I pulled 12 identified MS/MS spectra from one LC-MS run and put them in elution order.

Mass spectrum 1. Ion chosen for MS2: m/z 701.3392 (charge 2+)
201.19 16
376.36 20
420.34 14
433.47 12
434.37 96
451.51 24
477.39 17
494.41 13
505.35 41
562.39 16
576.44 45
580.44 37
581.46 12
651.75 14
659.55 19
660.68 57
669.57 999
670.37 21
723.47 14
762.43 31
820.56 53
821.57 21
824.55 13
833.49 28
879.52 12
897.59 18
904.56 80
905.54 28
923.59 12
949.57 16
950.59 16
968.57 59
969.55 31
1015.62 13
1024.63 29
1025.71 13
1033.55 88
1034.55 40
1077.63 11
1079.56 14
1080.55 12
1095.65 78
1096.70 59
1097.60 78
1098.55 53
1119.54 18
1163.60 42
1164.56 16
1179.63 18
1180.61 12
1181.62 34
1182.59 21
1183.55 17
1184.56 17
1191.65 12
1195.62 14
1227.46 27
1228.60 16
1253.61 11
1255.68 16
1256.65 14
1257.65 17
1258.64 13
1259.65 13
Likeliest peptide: [+304.2054]-EAAM[+15.9949]GQGFDR
Reliability: fairly high
Next best: nothing close
Calculated mass: 1400.6661 Da; Mass error: -1.6 ppm; Backbone bonds with an ion: 3 of 9; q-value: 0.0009; Order taken from the database: M4-R10
Peak labels: 434.37 -> b1; 505.35 -> b2; 576.44 -> b3; 762.43 -> b5-H2O; 968.57 -> y9; 969.55 -> y9 iso1; 1095.65 -> b8-NH3; 1096.70 -> b8-NH3 iso1

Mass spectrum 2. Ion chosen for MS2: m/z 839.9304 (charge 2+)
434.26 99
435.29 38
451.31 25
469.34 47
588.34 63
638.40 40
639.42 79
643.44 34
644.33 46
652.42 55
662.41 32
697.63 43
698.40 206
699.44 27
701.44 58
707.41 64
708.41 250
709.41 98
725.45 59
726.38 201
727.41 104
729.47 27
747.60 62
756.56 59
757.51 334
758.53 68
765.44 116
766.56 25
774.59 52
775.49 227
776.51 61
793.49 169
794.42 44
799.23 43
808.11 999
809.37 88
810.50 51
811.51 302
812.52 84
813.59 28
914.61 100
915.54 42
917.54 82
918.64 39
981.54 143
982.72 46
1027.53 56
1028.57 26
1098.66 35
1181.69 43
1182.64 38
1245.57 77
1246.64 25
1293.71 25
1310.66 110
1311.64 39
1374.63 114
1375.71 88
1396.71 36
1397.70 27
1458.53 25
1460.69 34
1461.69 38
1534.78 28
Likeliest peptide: [+304.2054]-EM[+15.9949]AITDC[+57.0215]SK[+304.2054]
Reliability: fairly high
Next best: nothing close
Calculated mass: 1677.8527 Da; Mass error: -3.9 ppm; Backbone bonds with an ion: 6 of 8; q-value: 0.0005; Order taken from the database: T5-D6, C7-S8
Peak labels: 434.26 -> b1; 435.29 -> b1 iso1; 451.31 -> y1; 652.42 -> b3; 698.40 -> y3; 699.44 -> y3 iso1; 765.44 -> b4; 766.56 -> b4 iso1; 914.61 -> y5; 915.54 -> y5 iso1; 981.54 -> b6; 982.72 -> b6 iso1; 1027.53 -> y6; 1028.57 -> y6 iso1; 1098.66 -> y7; 1245.57 -> y8; 1246.64 -> y8 iso1

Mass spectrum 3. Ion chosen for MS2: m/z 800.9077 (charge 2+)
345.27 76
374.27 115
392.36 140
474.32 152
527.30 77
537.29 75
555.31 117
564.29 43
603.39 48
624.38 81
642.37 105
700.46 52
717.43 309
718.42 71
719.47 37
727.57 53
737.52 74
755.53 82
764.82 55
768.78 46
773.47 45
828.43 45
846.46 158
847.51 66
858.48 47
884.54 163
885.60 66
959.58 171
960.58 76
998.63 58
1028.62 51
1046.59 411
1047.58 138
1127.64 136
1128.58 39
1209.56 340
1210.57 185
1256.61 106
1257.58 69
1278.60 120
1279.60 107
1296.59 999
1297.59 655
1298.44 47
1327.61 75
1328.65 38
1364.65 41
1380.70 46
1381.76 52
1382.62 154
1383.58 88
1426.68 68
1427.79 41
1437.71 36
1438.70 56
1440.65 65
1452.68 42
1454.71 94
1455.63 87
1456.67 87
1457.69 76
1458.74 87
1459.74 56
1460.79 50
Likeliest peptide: [+304.2054]-SYSLENEEAVR
Reliability: high
Next best: nothing close
Calculated mass: 1599.8047 Da; Mass error: -2.4 ppm; Backbone bonds with an ion: 10 of 10; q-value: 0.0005; Order taken from the database: none
Peak labels: 345.27 -> y3; 392.36 -> b1; 474.32 -> y4; 527.30 -> a2; 537.29 -> b2-H2O; 555.31 -> b2; 603.39 -> y5; 624.38 -> b3-H2O; 642.37 -> b3; 700.46 -> y6-NH3; 717.43 -> y6; 718.42 -> y6 iso1; 727.57 -> a4; 737.52 -> b4-H2O; 755.53 -> b4; 828.43 -> y7-H2O; 846.46 -> y7; 847.51 -> y7 iso1; 884.54 -> b5; 885.60 -> b5 iso1; 959.58 -> y8; 960.58 -> y8 iso1; 998.63 -> b6; 1028.62 -> y9-H2O; 1046.59 -> y9; 1047.58 -> y9 iso1; 1127.64 -> b7; 1128.58 -> b7 iso1; 1209.56 -> y10; 1210.57 -> y10 iso1; 1256.61 -> b8; 1257.58 -> b8 iso1; 1327.61 -> b9; 1328.65 -> b9 iso1; 1426.68 -> b10; 1427.79 -> b10 iso1

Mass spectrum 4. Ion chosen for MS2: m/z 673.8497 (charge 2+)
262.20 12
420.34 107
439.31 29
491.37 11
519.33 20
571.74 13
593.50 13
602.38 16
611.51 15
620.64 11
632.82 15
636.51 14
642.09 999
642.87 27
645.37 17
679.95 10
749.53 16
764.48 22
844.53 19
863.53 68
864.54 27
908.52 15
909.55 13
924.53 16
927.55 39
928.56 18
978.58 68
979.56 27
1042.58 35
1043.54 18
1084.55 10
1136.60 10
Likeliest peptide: [+304.2054]-DVM[+15.9949]LETYR
Reliability: fairly high
Next best: nothing close
Calculated mass: 1345.6855 Da; Mass error: -0.5 ppm; Backbone bonds with an ion: 2 of 7; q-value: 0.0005; Order taken from the database: V2-E5, T6-R8
Peak labels: 420.34 -> b1; 439.31 -> y3; 908.52 -> b5; 927.55 -> y7; 928.56 -> y7 iso1

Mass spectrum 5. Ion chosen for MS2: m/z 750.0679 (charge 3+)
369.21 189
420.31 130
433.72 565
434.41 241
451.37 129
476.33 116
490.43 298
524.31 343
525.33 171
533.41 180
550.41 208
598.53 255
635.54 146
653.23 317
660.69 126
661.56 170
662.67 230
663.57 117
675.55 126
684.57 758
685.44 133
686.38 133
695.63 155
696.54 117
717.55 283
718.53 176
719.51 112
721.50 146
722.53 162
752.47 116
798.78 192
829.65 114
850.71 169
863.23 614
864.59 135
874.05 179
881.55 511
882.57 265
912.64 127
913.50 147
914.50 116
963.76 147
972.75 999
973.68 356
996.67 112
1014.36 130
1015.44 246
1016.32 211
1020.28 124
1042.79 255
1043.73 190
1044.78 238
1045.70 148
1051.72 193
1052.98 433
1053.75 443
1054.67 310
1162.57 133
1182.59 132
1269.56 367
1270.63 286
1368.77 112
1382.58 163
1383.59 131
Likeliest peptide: [+304.2054]-K[+304.2054]EISEGDEVEVYSR
Reliability: high
Next best: nothing close
Calculated mass: 2247.1844 Da; Mass error: -1.1 ppm; Backbone bonds with an ion: 11 of 13; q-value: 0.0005; Order taken from the database: Y12-R14
Peak labels: 369.21 -> b1 2+; 433.72 -> b2 2+; 524.31 -> y4; 598.53 -> b5 2+; 635.54 -> y11 2+; 653.23 -> y5; 675.55 -> b7-H2O 2+; 684.57 -> b7 2+; 752.47 -> y6; 798.78 -> b9 2+; 863.23 -> b10 2+; 881.55 -> y7; 882.57 -> y7 iso1; 912.64 -> b11 2+; 996.67 -> y8; 1053.75 -> y9; 1054.67 -> y9 iso1; 1182.59 -> y10; 1269.56 -> y11; 1270.63 -> y11 iso1; 1382.58 -> y12; 1383.59 -> y12 iso1

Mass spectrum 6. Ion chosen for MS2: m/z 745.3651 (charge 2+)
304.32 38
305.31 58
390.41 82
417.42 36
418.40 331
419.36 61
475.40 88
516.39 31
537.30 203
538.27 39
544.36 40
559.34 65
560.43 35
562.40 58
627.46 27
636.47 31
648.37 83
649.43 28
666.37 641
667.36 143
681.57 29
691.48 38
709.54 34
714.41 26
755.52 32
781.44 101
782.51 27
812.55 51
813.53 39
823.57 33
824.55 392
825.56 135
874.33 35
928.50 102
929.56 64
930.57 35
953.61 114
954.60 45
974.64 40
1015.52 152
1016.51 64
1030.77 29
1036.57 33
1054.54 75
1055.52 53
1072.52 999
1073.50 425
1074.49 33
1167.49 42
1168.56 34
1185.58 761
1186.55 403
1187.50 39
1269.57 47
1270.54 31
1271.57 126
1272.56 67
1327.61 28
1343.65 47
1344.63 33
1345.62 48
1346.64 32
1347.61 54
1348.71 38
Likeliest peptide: [+304.2054]-IGSFDETC[+57.0215]TR
Reliability: high
Next best: nothing close
Calculated mass: 1488.7185 Da; Mass error: -1.9 ppm; Backbone bonds with an ion: 6 of 9; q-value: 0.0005; Order taken from the database: T7-R10
Peak labels: 390.41 -> a1; 418.40 -> b1; 419.36 -> b1 iso1; 475.40 -> b2; 537.30 -> y4; 538.27 -> y4 iso1; 544.36 -> b3-H2O; 562.40 -> b3; 648.37 -> y5-H2O; 666.37 -> y5; 667.36 -> y5 iso1; 681.57 -> a4; 691.48 -> b4-H2O; 709.54 -> b4; 781.44 -> y6; 782.51 -> y6 iso1; 824.55 -> b5; 825.56 -> b5 iso1; 928.50 -> y7; 929.56 -> y7 iso1; 953.61 -> b6; 954.60 -> b6 iso1; 1015.52 -> y8; 1016.51 -> y8 iso1; 1036.57 -> b7-H2O; 1072.52 -> y9; 1073.50 -> y9 iso1

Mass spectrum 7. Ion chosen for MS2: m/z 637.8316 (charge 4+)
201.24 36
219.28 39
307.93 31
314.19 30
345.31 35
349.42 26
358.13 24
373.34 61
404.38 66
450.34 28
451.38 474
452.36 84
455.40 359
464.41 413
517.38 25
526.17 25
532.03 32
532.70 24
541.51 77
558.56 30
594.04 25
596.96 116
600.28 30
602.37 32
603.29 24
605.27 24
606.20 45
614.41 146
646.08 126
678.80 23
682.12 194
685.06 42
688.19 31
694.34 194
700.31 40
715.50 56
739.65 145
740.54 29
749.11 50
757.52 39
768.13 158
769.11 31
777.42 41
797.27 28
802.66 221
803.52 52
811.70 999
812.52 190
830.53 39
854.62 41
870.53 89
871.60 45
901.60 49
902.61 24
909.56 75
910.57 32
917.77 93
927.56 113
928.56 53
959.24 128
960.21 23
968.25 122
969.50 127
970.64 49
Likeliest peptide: [+304.2054]-ETARPGFEAVDGSPDTYK[+304.2054]
Reliability: high
Next best: nothing close
Calculated mass: 2547.3067 Da; Mass error: -3.7 ppm; Backbone bonds with an ion: 9 of 17; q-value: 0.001; Order taken from the database: E1-E8, A9-V10
Peak labels: 451.38 -> y1; 452.36 -> y1 iso1; 464.41 -> y5 2+; 517.38 -> b2-H2O; 596.96 -> b8 2+; 614.41 -> y2; 682.12 -> b10 2+; 715.50 -> y3; 739.65 -> b11 2+; 768.13 -> b12 2+; 802.66 -> b13-H2O 2+; 811.70 -> b13 2+; 830.53 -> y4; 917.77 -> b15 2+; 927.56 -> y5; 928.56 -> y5 iso1; 959.24 -> b16-H2O 2+; 968.25 -> b16 2+

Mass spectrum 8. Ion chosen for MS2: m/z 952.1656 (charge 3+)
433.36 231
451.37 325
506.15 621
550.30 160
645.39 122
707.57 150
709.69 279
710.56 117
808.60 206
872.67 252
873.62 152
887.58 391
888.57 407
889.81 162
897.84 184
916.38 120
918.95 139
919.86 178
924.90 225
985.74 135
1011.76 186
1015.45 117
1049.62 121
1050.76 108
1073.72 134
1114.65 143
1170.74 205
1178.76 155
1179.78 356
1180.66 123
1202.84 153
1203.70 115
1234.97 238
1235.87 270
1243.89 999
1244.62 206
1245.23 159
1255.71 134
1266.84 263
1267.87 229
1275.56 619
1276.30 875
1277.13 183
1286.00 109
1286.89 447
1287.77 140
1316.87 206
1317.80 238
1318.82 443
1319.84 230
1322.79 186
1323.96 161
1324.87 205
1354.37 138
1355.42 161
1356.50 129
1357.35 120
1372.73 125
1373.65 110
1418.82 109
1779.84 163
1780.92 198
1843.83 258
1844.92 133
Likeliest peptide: [+304.2054]-QM[+15.9949]EVQLEEEYEDK[+304.2054]QK[+304.2054]
Reliability: high
Next best: nothing close
Calculated mass: 2853.4834 Da; Mass error: -3.0 ppm; Backbone bonds with an ion: 9 of 14; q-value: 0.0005; Order taken from the database: M2-E3, Q5-L6, E11-D12, K13-Q14
Peak labels: 433.36 -> b1; 451.37 -> y1; 645.39 -> b8-H2O 2+; 808.60 -> b4; 1011.76 -> y3; 1049.62 -> b6; 1073.72 -> y12 2+; 1178.76 -> b7; 1202.84 -> b14 2+ or y14-H2O 2+; 1255.71 -> y5; 1418.82 -> y6; 1843.83 -> b12; 1844.92 -> b12 iso1

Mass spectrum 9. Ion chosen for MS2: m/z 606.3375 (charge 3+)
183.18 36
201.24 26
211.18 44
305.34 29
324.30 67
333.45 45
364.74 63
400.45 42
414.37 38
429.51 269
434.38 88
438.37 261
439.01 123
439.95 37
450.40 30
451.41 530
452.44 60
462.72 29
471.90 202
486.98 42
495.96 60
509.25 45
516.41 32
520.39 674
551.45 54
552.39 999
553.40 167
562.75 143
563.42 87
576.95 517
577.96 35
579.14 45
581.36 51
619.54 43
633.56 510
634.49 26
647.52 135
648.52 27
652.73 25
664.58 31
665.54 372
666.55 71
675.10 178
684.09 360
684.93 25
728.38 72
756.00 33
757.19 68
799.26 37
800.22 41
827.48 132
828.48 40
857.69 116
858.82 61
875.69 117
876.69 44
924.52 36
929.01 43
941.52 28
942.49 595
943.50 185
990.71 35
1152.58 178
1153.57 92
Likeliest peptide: [+304.2054]-EM[+15.9949]M[+15.9949]VDPLLTK[+304.2054]
Reliability: high
Next best: nothing close
Calculated mass: 1815.9936 Da; Mass error: -1.6 ppm; Backbone bonds with an ion: 9 of 9; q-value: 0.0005; Order taken from the database: none
Peak labels: 333.45 -> y3 2+; 429.51 -> y5-H2O 2+; 434.38 -> b1; 438.37 -> y5 2+; 451.41 -> y1; 452.44 -> y1 iso1; 471.90 -> b5 2+; 495.96 -> y6 2+; 520.39 -> b6 2+; 552.39 -> y2; 563.42 -> b2-H2O; 576.95 -> b7 2+; 581.36 -> b2; 633.56 -> b8 2+; 647.52 -> y3-H2O; 665.54 -> y3; 666.55 -> y3 iso1; 675.10 -> b9-H2O 2+; 684.09 -> b9 2+; 728.38 -> b3; 827.48 -> b4; 828.48 -> b4 iso1; 857.69 -> y5-H2O; 858.82 -> y5-H2O iso1; 875.69 -> y5; 876.69 -> y5 iso1; 924.52 -> b5-H2O; 942.49 -> b5; 943.50 -> b5 iso1; 990.71 -> y6; 1152.58 -> b7; 1153.57 -> b7 iso1

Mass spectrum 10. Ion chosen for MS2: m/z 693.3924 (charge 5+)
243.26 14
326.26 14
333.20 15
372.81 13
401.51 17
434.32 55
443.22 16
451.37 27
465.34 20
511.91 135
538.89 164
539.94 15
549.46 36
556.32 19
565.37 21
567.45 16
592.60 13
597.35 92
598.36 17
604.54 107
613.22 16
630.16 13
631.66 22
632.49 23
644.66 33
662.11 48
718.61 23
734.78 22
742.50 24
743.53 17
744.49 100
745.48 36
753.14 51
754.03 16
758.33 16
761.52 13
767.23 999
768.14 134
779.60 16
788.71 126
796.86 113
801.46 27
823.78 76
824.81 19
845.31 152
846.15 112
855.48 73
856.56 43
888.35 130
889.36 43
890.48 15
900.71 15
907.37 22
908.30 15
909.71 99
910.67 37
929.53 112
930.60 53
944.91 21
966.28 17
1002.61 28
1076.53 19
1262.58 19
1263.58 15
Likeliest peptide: [+304.2054]-EYFGQFGEIEAIELPIDPK[+304.2054]LNK[+304.2054]
Reliability: high
Next best: nothing close
Calculated mass: 3461.9214 Da; Mass error: +1.2 ppm; Backbone bonds with an ion: 15 of 21; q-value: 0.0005; Order taken from the database: E1-Y2, G7-E8, I9-A11, P18-L20
Peak labels: 451.37 -> y1; 538.89 -> b6 2+; 565.37 -> y2; 597.35 -> b2; 598.36 -> b2 iso1; 604.54 -> y5 2+; 662.11 -> y6 2+; 718.61 -> y7 2+; 734.78 -> y14 3+; 744.49 -> b3; 745.48 -> b3 iso1; 767.23 -> y8 2+; 788.71 -> b11 2+; 796.86 -> y16 3+; 801.46 -> b4; 823.78 -> y9 2+; 845.31 -> b12 2+; 888.35 -> y10 2+ or y18 3+; 907.37 -> y19 3+; 909.71 -> b13 2+; 929.53 -> b5; 930.60 -> b5 iso1; 944.91 -> y11 2+

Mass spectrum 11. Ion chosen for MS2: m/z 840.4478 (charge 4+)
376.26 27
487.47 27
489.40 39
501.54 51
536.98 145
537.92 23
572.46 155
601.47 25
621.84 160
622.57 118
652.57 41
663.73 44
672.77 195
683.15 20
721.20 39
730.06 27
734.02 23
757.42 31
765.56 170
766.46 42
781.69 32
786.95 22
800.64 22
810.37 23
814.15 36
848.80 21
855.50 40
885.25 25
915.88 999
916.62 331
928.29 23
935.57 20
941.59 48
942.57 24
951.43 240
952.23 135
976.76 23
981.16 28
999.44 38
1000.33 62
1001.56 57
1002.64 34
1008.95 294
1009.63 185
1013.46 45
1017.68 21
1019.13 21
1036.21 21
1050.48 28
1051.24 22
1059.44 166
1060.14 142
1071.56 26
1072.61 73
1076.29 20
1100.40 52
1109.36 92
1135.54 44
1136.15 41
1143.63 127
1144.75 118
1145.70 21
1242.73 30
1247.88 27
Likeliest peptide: [+304.2054]-ALYEGYAAVTDAPPEC[+57.0215]FLTLRDTVLLR
Reliability: fairly high
Next best: nothing close
Calculated mass: 3357.7586 Da; Mass error: +1.0 ppm; Backbone bonds with an ion: 10 of 26; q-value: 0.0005; Order taken from the database: E4-A7, P13-D22, T23-R27
Peak labels: 376.26 -> b1; 489.40 -> b2; 536.98 -> b7 2+; 572.46 -> b8 2+ or y14-H2O 3+; 601.47 -> y5; 621.84 -> b9 2+; 652.57 -> b3; 672.77 -> y17 3+ or b10 2+; 765.56 -> b12 2+; 855.50 -> y7-NH3; 915.88 -> y15 2+; 951.43 -> y16 2+; 1008.95 -> y17 2+; 1059.44 -> y18 2+; 1072.61 -> b7; 1143.63 -> b8; 1242.73 -> b9

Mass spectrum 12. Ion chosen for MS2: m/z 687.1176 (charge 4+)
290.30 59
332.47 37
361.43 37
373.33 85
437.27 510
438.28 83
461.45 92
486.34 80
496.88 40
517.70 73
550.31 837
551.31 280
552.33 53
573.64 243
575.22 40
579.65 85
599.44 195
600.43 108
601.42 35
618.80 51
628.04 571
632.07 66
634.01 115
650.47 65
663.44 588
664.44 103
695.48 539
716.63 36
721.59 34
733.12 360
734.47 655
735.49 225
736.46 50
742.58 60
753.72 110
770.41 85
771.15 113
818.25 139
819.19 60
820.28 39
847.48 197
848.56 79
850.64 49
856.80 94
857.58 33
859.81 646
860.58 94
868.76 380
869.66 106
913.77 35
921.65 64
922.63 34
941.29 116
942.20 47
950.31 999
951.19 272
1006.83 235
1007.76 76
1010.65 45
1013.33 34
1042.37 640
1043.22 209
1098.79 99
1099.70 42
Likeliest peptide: [+304.2054]-VM[+15.9949]VAEALDISRETYLAILM[+15.9949]DR
Reliability: high
Next best: nothing close
Calculated mass: 2744.4395 Da; Mass error: +0.6 ppm; Backbone bonds with an ion: 15 of 20; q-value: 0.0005; Order taken from the database: V1-V3, D8-I9, S10-R11, D20-R21
Peak labels: 290.30 -> y2; 437.27 -> y3; 438.28 -> y3 iso1; 461.45 -> b6 2+; 550.31 -> y4; 650.47 -> b3; 663.44 -> y5; 664.44 -> y5 iso1; 721.59 -> b4; 734.47 -> y6; 735.49 -> y6 iso1; 742.58 -> y12 2+; 753.72 -> b11 2+; 818.25 -> b12 2+; 847.48 -> y7; 848.56 -> y7 iso1; 850.64 -> b5; 856.80 -> y14 2+; 868.76 -> b13 2+; 921.65 -> b6; 922.63 -> b6 iso1; 941.29 -> b14-H2O 2+; 950.31 -> b14 2+; 1006.83 -> b15 2+; 1010.65 -> y8; 1042.37 -> b16 2+; 1098.79 -> b17 2+

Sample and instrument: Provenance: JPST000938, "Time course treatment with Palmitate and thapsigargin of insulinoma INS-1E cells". Taxon: Rattus rattus. Sample conditions: material: INS-1E insulinoma cells; strain: INS-1E. Proteins were proteolysed with trypsin. How were the spectra acquired? On LTQ Orbitrap Velos, using CID. MS2 resolution: low (0.5 m/z tolerance).